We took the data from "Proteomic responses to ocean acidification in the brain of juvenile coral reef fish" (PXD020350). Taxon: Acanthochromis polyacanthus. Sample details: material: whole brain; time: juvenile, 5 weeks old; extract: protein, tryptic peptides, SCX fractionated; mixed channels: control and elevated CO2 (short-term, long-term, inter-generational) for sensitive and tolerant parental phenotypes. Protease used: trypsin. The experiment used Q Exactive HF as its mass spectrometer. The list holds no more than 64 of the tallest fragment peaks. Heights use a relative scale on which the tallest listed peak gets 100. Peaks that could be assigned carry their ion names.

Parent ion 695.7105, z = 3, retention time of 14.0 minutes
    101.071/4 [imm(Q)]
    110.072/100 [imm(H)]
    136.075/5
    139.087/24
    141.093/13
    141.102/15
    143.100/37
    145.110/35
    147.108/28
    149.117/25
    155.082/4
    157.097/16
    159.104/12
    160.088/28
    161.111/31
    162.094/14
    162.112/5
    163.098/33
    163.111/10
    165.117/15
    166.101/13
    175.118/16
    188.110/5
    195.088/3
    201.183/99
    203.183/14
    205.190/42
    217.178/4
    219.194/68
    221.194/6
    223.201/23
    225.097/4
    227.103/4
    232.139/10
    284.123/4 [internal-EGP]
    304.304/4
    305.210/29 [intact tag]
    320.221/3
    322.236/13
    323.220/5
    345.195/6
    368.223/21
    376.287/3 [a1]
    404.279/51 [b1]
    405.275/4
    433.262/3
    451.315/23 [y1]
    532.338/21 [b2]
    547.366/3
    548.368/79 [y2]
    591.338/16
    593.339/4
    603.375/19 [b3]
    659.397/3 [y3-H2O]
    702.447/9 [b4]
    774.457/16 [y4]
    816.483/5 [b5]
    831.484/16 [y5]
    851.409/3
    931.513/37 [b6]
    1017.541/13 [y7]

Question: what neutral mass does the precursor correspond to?
That works out to 2084.110 Da: (m/z − 1.00728) × 3.

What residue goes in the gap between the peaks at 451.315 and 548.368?
With a residue mass of 97.053, proline (P) matches the gap of 97.053.

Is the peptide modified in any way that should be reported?
Yes - an iTRAQ 8-plex tag on the N-terminus and an iTRAQ 8-plex tag on K14.

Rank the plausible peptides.
1. [iTRAQ8plex]-VQAVNDHGEGPEPK[iTRAQ8plex], very high

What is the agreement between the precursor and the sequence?
The computed m/z is 695.7110; the error is therefore -0.7 ppm.

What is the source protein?
Neuronal cell adhesion molecule (A0A3Q1FCB3), residues 807 to 820; it is shared, with other genes numbering 4.

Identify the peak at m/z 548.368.
What appears at m/z 548.368 is y2, namely the last 2 residues (PK), charge 1+.

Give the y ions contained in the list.
y1, y2, y4, y5 and y7.